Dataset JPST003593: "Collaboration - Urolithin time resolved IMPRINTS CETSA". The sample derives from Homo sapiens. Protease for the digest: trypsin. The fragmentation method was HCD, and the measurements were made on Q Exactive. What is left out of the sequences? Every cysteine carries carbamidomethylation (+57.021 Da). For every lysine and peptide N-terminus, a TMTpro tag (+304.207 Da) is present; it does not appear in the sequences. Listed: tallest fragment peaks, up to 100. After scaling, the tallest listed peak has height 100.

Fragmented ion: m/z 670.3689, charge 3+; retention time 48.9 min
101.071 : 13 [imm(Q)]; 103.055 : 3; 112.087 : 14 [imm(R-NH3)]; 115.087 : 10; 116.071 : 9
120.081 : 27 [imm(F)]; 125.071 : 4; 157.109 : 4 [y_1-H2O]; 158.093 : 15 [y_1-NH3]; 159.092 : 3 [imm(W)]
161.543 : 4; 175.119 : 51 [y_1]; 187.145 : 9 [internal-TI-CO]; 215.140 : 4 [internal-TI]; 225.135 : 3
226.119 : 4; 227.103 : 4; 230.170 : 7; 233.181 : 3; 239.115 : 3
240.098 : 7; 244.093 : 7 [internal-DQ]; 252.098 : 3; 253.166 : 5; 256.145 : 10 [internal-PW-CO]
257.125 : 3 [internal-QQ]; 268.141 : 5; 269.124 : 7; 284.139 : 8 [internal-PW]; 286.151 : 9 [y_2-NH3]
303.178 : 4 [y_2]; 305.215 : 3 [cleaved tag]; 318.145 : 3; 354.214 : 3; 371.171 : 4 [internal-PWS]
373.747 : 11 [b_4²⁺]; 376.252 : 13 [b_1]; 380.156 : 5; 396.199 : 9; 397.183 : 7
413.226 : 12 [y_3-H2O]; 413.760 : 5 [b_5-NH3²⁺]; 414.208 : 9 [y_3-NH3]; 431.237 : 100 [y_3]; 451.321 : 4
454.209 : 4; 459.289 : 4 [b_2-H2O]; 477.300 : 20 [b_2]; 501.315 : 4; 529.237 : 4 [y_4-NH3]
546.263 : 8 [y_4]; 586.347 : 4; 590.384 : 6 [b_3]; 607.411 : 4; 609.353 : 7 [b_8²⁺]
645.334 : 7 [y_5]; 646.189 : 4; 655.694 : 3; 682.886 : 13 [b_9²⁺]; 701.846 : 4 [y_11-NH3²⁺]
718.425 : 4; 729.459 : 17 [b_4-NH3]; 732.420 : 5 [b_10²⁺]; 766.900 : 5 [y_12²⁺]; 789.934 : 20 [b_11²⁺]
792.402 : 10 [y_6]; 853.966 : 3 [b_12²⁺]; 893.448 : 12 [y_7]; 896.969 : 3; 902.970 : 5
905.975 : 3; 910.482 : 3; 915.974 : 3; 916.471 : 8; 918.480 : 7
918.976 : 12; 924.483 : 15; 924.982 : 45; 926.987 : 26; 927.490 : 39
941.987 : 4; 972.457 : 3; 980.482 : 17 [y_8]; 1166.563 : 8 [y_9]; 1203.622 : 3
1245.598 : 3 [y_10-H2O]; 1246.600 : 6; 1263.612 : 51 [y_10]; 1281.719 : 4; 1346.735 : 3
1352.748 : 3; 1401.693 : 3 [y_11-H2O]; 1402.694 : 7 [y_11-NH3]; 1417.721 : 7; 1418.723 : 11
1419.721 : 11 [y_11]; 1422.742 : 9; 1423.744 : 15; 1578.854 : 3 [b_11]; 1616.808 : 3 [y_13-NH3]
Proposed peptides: {"ATIRPWSTFVDQQR": "99%"}
PTMs: only the fixed ones | Precursor mass error: +1.7 ppm | Matched intensity: 61% | Cleavages seen: 13 of 13 | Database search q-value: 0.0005 | Taxon: Homo sapiens | Observed mass: 2008.085 Da | Stretches of unproven order: none